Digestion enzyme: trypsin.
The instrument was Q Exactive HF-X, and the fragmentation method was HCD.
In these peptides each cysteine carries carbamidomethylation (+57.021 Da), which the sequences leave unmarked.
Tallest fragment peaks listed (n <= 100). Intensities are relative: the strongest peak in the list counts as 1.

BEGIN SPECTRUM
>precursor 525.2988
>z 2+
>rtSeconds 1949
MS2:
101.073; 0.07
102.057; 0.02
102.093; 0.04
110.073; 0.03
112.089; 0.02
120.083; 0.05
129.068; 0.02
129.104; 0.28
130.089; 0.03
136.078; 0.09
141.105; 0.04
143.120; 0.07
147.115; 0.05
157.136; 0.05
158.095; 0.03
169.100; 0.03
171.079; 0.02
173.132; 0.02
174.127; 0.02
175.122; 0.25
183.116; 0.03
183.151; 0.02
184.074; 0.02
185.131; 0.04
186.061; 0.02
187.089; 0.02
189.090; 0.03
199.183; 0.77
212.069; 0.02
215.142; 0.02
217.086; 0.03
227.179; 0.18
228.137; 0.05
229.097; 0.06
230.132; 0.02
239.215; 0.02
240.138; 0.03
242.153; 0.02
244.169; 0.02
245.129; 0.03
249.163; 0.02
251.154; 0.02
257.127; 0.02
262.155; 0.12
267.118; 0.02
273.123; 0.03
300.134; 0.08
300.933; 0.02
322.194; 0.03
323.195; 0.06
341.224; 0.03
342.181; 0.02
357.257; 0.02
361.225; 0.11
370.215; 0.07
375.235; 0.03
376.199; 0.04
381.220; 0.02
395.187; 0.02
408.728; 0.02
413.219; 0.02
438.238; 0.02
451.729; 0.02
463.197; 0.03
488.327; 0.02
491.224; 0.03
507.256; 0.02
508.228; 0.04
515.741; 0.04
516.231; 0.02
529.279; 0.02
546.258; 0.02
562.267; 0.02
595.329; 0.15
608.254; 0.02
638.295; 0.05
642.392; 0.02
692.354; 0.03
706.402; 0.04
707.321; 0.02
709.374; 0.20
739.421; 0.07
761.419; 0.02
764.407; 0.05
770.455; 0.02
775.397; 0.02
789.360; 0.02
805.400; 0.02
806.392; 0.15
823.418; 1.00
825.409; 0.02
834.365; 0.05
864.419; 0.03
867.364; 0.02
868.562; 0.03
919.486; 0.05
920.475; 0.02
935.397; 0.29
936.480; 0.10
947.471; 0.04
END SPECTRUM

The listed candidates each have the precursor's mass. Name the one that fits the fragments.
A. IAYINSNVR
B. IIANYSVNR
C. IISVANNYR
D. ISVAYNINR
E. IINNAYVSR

Candidate E, IINNAYVSR. Matches (b and y ions) = 3 for A, 5 for B, 4 for C, 3 for D and 8 for E.

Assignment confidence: very high
Peak annotations: imm(R-NH3) (112.089), imm(Y) (136.078), y1-NH3 (158.095), y1 (175.122), a2 (199.183), b2 (227.179), internal IN (228.137), internal NN (229.097), y2-NH3 (245.129), y2 (262.155), internal NNA (300.134), b3 (341.224), internal INN (342.181), y3 (361.225), internal INNA (413.219), b4-NH3 (438.238), internal NNAY (463.197), y5 (595.329), y6 (709.374), y7-H2O (805.400), y7-NH3 (806.392), y7 (823.418), y8-NH3 (919.486)